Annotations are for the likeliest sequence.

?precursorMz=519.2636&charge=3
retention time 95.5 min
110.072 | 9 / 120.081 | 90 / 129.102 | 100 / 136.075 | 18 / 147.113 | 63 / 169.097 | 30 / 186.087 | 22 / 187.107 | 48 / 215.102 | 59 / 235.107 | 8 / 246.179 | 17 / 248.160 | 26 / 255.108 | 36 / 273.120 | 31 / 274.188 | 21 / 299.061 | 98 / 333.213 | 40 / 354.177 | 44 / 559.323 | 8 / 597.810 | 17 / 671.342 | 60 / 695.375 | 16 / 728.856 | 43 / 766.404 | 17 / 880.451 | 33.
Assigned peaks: 147.113 [y1 +K] | 248.160 [y2 +T] | 695.375 [y6] | 766.404 [y7 +A] | 880.451 [y8 +N] | 597.810 [y11^2 +ADK] | 671.342 [y12^2 +F] | 728.856 [y13^2 +D] | 215.102 [b2 +VD] | 129.102 [y1-H2O] | 187.107 [a2] | 186.087 [internal NA] | 120.081 [imm F] | 136.075 [imm Y]
Peptide: VDFADKNAGYNLTK
Estimated probability: 99%
Monoisotopic mass: 1554.7678 Da
Cleavages seen: 8 of 13
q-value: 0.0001

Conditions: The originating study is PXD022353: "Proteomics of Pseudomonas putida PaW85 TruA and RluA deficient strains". Sample origin: Pseudomonas putida KT2440. Conditions of this sample: strain: PaW85 (KT2440 isogenic); material: whole cells; genotype: wild type; medium: M9 glucose + casamino acids; time: mid-log phase. Protease used: trypsin. For these measurements the instrument was LTQ Orbitrap XL.